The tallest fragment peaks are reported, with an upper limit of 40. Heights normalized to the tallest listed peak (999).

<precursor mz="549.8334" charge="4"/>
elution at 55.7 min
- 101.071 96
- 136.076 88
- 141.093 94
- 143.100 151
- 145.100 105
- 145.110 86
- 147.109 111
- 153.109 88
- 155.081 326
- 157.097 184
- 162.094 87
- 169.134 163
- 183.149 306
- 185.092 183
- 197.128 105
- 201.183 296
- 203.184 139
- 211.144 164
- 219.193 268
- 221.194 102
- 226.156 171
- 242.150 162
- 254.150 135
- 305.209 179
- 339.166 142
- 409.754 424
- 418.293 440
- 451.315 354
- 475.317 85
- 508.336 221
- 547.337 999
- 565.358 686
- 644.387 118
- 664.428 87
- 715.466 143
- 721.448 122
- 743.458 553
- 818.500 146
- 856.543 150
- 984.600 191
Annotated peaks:
451.315,y1
508.336,y2
565.358,y3
664.428,y4
721.448,y5
818.500,y6
409.754,y6^2
418.293,b1
547.337,b2
644.387,b3
743.458,b4
856.543,b5
984.600,b6
715.466,a4
155.081,int. PG
157.097,int. GV
169.134,int. PV-CO
183.149,int. PL-CO
185.092,int. PS
197.128,int. PV
211.144,int. PL
242.150,int. LQ
254.150,int. PGV
339.166,int. PSPG
101.071,immonium Q
305.209,tag ion
First choice: [iTRAQ8plex]-LQ[Deamidated]PVLQPLPSPGVGGK[iTRAQ8plex]
ID confidence: 99%
Modified residues: an iTRAQ 8-plex tag on the N-terminus, deamidation on Q2 and an iTRAQ 8-plex tag on K16
Calculated monoisotopic mass: 2195.3139 Da
Share of listed intensity explained: 78%
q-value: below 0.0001
Protein: Collagen alpha-3(VI) chain (COL6A3, P12111)
Species: Homo sapiens
Observed mass: 2195.304 Da
Order taken from the database: P7-S10

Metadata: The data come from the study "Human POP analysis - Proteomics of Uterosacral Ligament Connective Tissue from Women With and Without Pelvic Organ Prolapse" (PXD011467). The sample was taken from Homo sapiens. Sample details: material: uterosacral ligament connective tissue. The sample was digested using trypsin. Instrument | Q Exactive.